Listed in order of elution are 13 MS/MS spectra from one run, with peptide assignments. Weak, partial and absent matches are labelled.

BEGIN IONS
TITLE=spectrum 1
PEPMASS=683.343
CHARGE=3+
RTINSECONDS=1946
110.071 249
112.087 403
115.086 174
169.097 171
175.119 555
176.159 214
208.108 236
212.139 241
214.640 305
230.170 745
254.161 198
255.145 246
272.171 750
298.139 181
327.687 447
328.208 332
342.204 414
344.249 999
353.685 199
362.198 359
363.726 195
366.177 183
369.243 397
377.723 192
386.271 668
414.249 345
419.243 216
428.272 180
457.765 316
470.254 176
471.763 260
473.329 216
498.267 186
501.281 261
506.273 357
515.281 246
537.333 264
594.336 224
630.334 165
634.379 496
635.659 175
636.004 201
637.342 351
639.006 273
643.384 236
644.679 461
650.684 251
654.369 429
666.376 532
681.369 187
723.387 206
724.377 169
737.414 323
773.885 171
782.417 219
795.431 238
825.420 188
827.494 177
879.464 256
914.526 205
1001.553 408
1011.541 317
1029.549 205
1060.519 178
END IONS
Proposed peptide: (tmt)-RPAEATSSPTS(ph)PERPR
Confidence: weak
Also possible: (tmt)-RPAEATSS(ph)PTSPERPR, very weak
Protein: Multiple myeloma tumor-associated protein 2 (MMTAG2, Q9BU76) | Taxon: Homo sapiens
What each peak is under the best match: 112.087: imm. R-17; 169.097: int PA; 175.119: y1; 214.640: y3(2+); 230.170: intact tag; 254.161: y2-18; 255.145: y2-17; 272.171: y2; 298.139: int PAE; 327.687: y5(2+); 342.204: b4(2+); 362.198: y6-98(2+); 377.723: b5(2+); 386.271: b1; 419.243: b6-18(2+); 428.272: y3; 471.763: b7(2+); 506.273: b8-18(2+); 515.281: b8(2+); 537.333: b3-17; 637.342: y5-17; 650.684: parent-98(3+); 654.369: y5; 666.376: b4-17; 723.387: y6-98; 737.414: b5-17; 1001.553: a8; 1011.541: b8-18; 1029.549: b8

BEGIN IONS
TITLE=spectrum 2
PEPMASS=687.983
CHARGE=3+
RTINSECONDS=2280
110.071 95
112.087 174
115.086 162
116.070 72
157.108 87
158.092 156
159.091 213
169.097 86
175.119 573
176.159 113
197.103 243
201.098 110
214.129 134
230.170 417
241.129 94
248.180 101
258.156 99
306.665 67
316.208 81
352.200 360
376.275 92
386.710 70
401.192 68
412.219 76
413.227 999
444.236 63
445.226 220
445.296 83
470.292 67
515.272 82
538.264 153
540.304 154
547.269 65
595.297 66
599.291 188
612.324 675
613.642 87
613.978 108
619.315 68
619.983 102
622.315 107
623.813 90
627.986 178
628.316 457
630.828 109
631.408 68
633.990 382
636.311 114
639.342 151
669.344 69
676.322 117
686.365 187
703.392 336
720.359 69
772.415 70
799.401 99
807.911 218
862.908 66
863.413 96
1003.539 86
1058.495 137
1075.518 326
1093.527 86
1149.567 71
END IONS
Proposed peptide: (tmt)-TRTDS(ph)TSDGRPAWM(ox)R
Confidence: moderate
What each peak is: 112.087: imm. R-17; 157.108: y1-18; 158.092: y1-17; 159.091: imm. W; 175.119: y1; 230.170: intact tag; 258.156: y2-64; 352.200: b4(2+); 386.710: b5-98(2+); 413.227: y7-64(2+); 444.236: y3-64; 445.226: y7(2+); 470.292: b2-17; 515.272: y4-64; 538.264: b8-98(2+); 612.324: y5-64; 676.322: y5; 686.365: b4-17; 703.392: b4; 772.415: b5-98; 1075.518: b8-98

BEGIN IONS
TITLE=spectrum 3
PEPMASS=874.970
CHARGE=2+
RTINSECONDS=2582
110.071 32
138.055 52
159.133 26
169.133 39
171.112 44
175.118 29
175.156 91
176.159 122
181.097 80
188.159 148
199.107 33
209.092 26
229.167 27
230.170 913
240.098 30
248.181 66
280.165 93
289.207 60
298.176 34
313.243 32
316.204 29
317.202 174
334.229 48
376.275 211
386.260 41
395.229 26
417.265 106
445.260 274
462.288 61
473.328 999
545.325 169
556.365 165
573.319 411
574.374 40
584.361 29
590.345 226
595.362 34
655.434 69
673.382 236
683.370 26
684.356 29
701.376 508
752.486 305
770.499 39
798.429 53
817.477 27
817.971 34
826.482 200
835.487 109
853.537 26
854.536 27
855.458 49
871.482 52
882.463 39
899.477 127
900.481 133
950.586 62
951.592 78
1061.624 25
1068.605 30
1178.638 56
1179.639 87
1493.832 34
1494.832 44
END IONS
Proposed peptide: (tmt)-SQQQPTPVT(ph)PK(tmt)
Confidence: very strong
Chemical formula: C68[13C]8H128N17[15N]2O25P | Monoisotopic mass: 1747.9275 Da | Protein: Histone acetyltransferase KAT7 (KAT7, O95251) | Taxon: Homo sapiens
What each peak is: 171.112: int PT-28; 181.097: int PT-18; 199.107: int PT; 230.170: intact tag; 280.165: int TPV-18; 289.207: a1; 298.176: int TPV; 317.202: b1; 376.275: y1; 395.229: int PTPV; 417.265: a2; 445.260: b2; 473.328: y2; 545.325: a3; 556.365: y3-98; 573.319: b3; 655.434: y4-98; 673.382: a4; 683.370: b4-18; 684.356: b4-17; 701.376: b4; 752.486: y5-98; 798.429: b5; 853.537: y6-98; 854.536: y6-98 M+1; 871.482: a6; 899.477: b6; 900.481: b6 M+1; 950.586: y7-98; 1178.638: b9-98

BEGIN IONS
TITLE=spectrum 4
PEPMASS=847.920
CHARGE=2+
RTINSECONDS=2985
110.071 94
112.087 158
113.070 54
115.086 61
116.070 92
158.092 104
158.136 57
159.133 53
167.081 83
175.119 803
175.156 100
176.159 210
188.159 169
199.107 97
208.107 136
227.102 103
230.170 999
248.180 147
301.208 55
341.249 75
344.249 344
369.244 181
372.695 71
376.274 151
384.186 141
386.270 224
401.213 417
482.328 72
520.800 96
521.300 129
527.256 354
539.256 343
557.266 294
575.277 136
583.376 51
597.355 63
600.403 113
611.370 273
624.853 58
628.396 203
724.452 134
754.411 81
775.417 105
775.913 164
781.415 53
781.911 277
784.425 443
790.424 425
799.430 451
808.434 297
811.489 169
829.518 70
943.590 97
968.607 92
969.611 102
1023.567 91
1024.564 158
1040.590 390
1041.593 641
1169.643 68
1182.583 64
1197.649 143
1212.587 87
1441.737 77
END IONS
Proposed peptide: (tmt)-RLEISPDSS(ph)PER
Confidence: moderate
Also possible: (tmt)-RLEISPDS(ph)SPER, very weak
Protein: Plakophilin-2 (PKP2, Q99959) | Taxon: Homo sapiens
What each peak is under the best match: 112.087: imm. R-17; 158.092: y1-17; 175.119: y1; 230.170: intact tag; 384.186: y3-17; 386.270: b1; 401.213: y3; 482.328: b2-17; 520.800: b7(2+); 557.266: y5-98; 600.403: a3; 611.370: b3-17; 628.396: b3; 724.452: b4-17; 811.489: b5-17; 1023.567: b7-17; 1040.590: b7

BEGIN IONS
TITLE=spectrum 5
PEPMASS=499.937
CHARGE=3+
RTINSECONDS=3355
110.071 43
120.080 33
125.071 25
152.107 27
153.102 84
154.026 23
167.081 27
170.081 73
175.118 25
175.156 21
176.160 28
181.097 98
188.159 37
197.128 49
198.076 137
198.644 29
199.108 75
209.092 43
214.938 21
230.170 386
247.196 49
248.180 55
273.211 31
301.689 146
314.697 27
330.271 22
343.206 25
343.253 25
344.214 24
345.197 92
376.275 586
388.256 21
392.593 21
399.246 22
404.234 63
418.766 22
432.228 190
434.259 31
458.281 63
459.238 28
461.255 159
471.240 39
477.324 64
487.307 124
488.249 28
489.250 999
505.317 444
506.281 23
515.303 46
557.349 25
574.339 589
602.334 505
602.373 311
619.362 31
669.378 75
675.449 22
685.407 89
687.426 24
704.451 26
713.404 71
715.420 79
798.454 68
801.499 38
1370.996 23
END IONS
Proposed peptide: (tmt)-DSGIIT(ph)PEK(tmt)
Confidence: very strong
Chemical formula: C57[13C]8H111N12[15N]2O23P | Monoisotopic mass: 1496.7893 Da | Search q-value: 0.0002 | Protein: Isoform 2 of Zinc finger homeobox protein 4 (ZFHX4, Q86UP3-2) | Taxon: Homo sapiens
What each peak is: 230.170: intact tag; 301.689: y3(2+); 343.206: y4-98(2+); 345.197: b1; 376.275: y1; 404.234: a2; 432.228: b2; 461.255: a3; 471.240: b3-18; 487.307: y2-18; 489.250: b3; 505.317: y2; 574.339: a4; 602.334: b4; 602.373: y3; 685.407: y4-98; 687.426: a5; 715.420: b5; 798.454: b6-98

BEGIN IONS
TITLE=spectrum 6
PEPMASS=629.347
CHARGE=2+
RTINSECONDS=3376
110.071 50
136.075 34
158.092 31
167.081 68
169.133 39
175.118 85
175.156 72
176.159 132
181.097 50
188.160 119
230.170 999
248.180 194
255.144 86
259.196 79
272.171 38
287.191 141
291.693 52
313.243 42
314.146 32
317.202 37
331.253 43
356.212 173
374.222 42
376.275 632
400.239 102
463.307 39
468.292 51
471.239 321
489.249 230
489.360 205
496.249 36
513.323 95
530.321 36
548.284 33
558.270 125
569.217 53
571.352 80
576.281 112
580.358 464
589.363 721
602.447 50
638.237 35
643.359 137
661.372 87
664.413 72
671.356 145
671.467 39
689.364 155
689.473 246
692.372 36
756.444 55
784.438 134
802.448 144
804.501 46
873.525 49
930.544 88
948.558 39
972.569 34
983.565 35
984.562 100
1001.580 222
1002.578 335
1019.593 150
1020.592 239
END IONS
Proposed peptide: (tmt)-GS(ph)DSLIK(tmt)
Confidence: very strong
Chemical formula: C46[13C]8H95N10[15N]2O19P | Monoisotopic mass: 1256.6783 Da | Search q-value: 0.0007
What each peak is: 230.170: intact tag; 259.196: a1; 287.191: b1; 356.212: b2-98; 376.275: y1; 471.239: b3-98; 489.360: y2; 558.270: b4-98; 569.217: b3; 580.358: parent-98(2+); 602.447: y3; 638.237: b4-18; 671.356: b5-98; 671.467: y4-18; 689.473: y4; 784.438: b6-98; 804.501: y5; 873.525: y6-98

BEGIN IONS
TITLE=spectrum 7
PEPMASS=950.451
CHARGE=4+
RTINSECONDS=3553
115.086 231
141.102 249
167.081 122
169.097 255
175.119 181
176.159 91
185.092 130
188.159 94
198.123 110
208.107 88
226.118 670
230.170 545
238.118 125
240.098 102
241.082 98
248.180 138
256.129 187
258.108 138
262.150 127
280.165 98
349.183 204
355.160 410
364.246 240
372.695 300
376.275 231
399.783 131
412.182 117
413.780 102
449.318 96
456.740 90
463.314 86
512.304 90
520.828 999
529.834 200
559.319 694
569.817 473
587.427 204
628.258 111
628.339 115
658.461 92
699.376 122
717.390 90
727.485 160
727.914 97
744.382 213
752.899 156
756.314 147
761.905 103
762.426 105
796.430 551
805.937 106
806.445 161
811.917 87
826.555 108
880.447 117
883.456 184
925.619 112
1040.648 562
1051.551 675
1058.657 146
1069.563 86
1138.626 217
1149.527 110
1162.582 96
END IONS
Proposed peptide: (tmt)-K(tmt)AS(ph)VVDPSTESSPAPQEGSEQPASPAS(ph)PLSSR
Confidence: very strong
Chemical formula: C148[13C]8H256N40[15N]2O63P2 | Monoisotopic mass: 3797.7804 Da | Protein: TBC1 domain family member 9B (TBC1D9B, Q66K14) | Taxon: Homo sapiens
What each peak is: 141.102: int PA-28; 167.081: int PS-18; 169.097: int PA; 175.119: y1; 185.092: int PS; 198.123: int PQ-28; 226.118: int PQ; 230.170: intact tag; 238.118: int SPA-18; 240.098: int QE-18; 256.129: int SPA; 258.108: int QE; 262.150: y2; 280.165: y5(2+); 349.183: y3; 355.160: int PQE; 364.246: b3-98(2+); 412.182: int PQEG; 413.780: b4-98(2+); 463.314: b5-98(2+); 512.304: b5(2+); 520.828: b6-98(2+); 559.319: y5; 569.817: b6(2+); 587.427: b1; 628.258: int PQEGSE; 628.339: y6-98; 658.461: b2; 699.376: y7-98; 727.485: b3-98; 727.914: b10-98(2+); 796.430: y8-98; 826.555: b4-98; 883.456: y9-98; 925.619: b5-98; 1040.648: b6-98; 1051.551: y11-98; 1138.626: b6; 1149.527: y11

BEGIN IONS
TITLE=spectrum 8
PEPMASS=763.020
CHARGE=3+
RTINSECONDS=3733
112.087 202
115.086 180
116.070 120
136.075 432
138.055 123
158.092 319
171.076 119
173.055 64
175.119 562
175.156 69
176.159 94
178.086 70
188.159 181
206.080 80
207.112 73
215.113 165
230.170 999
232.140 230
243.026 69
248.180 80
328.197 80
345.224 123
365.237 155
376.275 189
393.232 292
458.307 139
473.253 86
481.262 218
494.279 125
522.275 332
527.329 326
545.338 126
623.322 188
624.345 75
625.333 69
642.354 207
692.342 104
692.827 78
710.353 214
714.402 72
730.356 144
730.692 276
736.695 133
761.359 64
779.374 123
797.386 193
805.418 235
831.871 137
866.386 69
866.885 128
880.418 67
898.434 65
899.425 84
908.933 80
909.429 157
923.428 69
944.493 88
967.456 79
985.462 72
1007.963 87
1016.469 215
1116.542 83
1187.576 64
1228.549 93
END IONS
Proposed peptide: (tmt)-YETSSTSAGDRYDS(ph)LLGR
Confidence: very strong
Chemical formula: C90[13C]4H149N25[15N]O38P | Monoisotopic mass: 2286.0368 Da | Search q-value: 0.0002 | Protein: Protein phosphatase 1 regulatory subunit 12A (PPP1R12A, O14974) | Taxon: Homo sapiens
What each peak is: 112.087: imm. R-17; 136.075: imm. Y; 158.092: y1-17; 173.055: int GD; 175.119: y1; 215.113: y2-17; 230.170: intact tag; 232.140: y2; 328.197: y3-17; 345.224: y3; 365.237: a1; 393.232: b1; 458.307: y4; 481.262: y8-98(2+); 494.279: a2; 522.275: b2; 527.329: y5-98; 623.322: b3; 642.354: y6-98; 692.342: b4-18; 692.827: b11(2+); 710.353: b4; 730.356: parent-98(3+); 730.692: parent-98(3+) M+1; 779.374: b5-18; 797.386: b5; 805.418: y7-98; 831.871: b13(2+); 866.386: b14-98(2+); 866.885: b14-98(2+) M+1; 880.418: b6-18; 898.434: b6; 967.456: b7-18; 985.462: b7; 1228.549: b10

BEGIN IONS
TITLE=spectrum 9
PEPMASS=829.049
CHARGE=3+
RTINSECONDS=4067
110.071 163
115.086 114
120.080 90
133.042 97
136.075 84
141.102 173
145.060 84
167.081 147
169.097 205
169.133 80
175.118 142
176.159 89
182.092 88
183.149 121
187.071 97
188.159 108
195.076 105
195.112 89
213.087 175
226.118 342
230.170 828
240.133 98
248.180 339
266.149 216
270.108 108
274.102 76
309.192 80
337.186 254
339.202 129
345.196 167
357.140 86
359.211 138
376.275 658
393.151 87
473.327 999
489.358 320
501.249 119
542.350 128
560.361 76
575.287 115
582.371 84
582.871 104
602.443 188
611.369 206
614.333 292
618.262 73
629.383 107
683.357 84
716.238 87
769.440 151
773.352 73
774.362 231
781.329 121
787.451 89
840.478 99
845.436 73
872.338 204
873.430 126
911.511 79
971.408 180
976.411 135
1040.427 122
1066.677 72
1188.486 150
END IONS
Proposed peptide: (tmt)-DSS(ph)LC(cam)VSGETLAAGTSS(ph)PK(tmt)
Confidence: very weak
Also possible: (tmt)-DSS(ph)LC(cam)VSGETLAAGTS(ph)SPK(tmt), very weak; (tmt)-DS(ph)SLC(cam)VSGETLAAGTSS(ph)PK(tmt), very weak; (tmt)-DS(ph)SLC(cam)VSGETLAAGTS(ph)SPK(tmt), very weak
What each peak is under the best match: 133.042: imm. C(cam); 230.170: intact tag; 274.102: int SGE; 345.196: b1; 376.275: y1; 473.327: y2; 501.249: b3-98; 542.350: y3-98; 614.333: b4-98; 629.383: y4-98; 774.362: b5-98; 787.451: y6-98; 872.338: b5; 873.430: b6-98; 971.408: b6; 1040.427: b7-18

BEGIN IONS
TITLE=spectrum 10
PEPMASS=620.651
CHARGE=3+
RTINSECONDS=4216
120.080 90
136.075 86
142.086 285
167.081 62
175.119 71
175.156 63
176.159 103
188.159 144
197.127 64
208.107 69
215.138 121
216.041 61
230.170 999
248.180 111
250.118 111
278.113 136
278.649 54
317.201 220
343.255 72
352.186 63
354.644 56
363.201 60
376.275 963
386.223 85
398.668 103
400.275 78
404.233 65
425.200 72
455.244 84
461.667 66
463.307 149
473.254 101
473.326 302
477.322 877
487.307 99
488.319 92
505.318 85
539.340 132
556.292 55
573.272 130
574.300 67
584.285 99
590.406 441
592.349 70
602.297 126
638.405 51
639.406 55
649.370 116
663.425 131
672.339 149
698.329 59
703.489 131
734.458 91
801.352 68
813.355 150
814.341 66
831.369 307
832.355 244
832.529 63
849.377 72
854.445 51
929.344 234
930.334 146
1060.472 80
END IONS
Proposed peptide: (tmt)-SSS(ph)ENDVELLTK(tmt)
Confidence: strong
Also possible: (tmt)-SS(ph)SENDVELLTK(tmt), very weak
Chemical formula: C70[13C]8H133N16[15N]2O31P | Monoisotopic mass: 1858.9331 Da | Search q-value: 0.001 | Protein: FH2 domain-containing protein 1 (FHDC1, Q9C0D6) | Taxon: Homo sapiens
What each peak is under the best match: 230.170: intact tag; 317.201: b1; 376.275: y1; 386.223: b2-18; 404.233: b2; 473.254: b3-98; 477.322: y2; 590.406: y3; 602.297: b4-98; 703.489: y4; 831.369: b6-98; 832.529: y5; 929.344: b6

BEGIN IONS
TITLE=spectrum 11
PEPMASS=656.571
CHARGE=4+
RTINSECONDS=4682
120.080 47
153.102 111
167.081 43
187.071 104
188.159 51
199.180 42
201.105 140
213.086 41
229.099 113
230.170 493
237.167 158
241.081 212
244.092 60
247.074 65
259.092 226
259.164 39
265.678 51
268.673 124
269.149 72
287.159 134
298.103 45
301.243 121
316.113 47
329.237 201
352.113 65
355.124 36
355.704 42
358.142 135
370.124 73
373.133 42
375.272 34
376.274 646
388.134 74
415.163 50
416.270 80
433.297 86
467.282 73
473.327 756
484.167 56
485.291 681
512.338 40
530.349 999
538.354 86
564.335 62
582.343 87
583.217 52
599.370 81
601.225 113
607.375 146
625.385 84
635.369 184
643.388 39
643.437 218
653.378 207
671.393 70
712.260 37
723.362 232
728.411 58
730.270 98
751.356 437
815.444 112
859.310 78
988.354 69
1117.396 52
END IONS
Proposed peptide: (tmt)-VSS(ph)PAPMEGGEEEEELLGPK(tmt)
Confidence: strong
Chemical formula: C104[13C]8H182N23[15N]2O42PS | Monoisotopic mass: 2622.2542 Da | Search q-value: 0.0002 | Protein: AT-rich interactive domain-containing protein 1A (ARID1A, O14497) | Taxon: Homo sapiens
What each peak is: 187.071: int EG; 201.105: int PM-28; 229.099: int PM; 230.170: intact tag; 237.167: y2(2+); 241.081: int EE-18; 244.092: int EGG; 259.092: int EE; 265.678: y3(2+); 298.103: int GEE-18; 301.243: a1; 316.113: int GEE; 329.237: b1; 358.142: int PME; 370.124: int EEE-18; 373.133: int EGGE; 376.274: y1; 388.134: int EEE; 415.163: int PMEG; 416.270: b2; 473.327: y2; 485.291: b3-98; 512.338: y3-18; 530.349: y3; 582.343: b4-98; 601.225: int PMEGGE; 643.437: y4; 653.378: b5-98; 723.362: a5; 751.356: b5

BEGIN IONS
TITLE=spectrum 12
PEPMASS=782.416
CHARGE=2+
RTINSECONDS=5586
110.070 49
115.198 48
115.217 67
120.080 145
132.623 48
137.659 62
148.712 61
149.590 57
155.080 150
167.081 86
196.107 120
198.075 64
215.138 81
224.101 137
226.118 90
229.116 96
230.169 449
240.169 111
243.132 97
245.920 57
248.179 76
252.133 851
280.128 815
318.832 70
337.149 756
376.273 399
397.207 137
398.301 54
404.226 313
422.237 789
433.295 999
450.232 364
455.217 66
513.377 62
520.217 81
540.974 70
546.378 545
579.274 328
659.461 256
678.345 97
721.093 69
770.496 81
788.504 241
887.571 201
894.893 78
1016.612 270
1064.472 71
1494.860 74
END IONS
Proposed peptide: (ac)-AS(ph)PGIEVELLGK(tmt)
Confidence: very strong
Chemical formula: C64[13C]4H116N14[15N]O24P | Monoisotopic mass: 1562.8160 Da | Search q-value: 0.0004 | Protein: Up-regulator of cell proliferation (URGCP, Q8TCY9) | Taxon: Homo sapiens
What each peak is: 155.080: int PG; 215.138: int IE-28; 229.116: int EV; 230.169: intact tag; 243.132: int IE; 280.128: b3-98; 337.149: b4-98; 376.273: y1; 397.207: int PGIE; 433.295: y2; 450.232: b5-98; 546.378: y3; 579.274: b6-98; 659.461: y4; 678.345: b7-98; 770.496: y5-18; 788.504: y5; 887.571: y6; 1016.612: y7

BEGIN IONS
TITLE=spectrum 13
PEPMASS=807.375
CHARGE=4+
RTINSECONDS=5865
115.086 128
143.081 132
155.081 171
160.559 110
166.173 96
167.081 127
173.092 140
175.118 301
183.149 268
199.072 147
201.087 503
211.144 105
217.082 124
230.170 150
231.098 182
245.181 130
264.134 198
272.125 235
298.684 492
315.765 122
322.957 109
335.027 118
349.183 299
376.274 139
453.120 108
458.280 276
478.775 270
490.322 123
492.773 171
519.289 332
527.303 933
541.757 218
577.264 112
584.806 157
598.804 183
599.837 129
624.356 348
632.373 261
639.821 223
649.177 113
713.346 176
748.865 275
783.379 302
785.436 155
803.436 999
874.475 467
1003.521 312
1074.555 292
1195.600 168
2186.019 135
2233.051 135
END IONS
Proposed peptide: (tmt)-LDS(ph)PPPS(ph)PITEASEAAEAAEAGNLAVSSR
Confidence: strong
Chemical formula: C127[13C]4H215N34[15N]O55P2 | Monoisotopic mass: 3225.4683 Da | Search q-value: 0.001 | Protein: 182 kDa tankyrase-1-binding protein (TNKS1BP1, Q9C0C2) | Taxon: Homo sapiens
What each peak is: 115.086: int AA-28; 143.081: int AA; 173.092: int EA-28; 175.118: y1; 183.149: int PI-28; 199.072: int SE-18; 201.087: int EA; 211.144: int PI; 217.082: int SE; 230.170: intact tag; 231.098: int TE; 272.125: int EAA; 349.183: y3; 458.280: b2; 519.289: y5; 527.303: b3-98; 624.356: b4-98; 632.373: y6; 803.436: y8; 874.475: y9; 1003.521: y10; 1074.555: y11; 1195.600: b9-98

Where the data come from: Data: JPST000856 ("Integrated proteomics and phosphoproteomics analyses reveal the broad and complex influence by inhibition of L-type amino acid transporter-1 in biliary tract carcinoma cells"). The origin of the sample is Homo sapiens. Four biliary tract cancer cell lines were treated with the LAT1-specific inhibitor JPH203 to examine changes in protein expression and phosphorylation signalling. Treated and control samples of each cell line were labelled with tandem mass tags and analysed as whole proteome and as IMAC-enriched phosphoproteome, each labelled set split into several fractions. The sample: strain: KKU-213; material: biliary tract cancer cells; extract: IMAC phosphopeptide enrichment. Protein cleavage by trypsin. MS instrument: Q Exactive.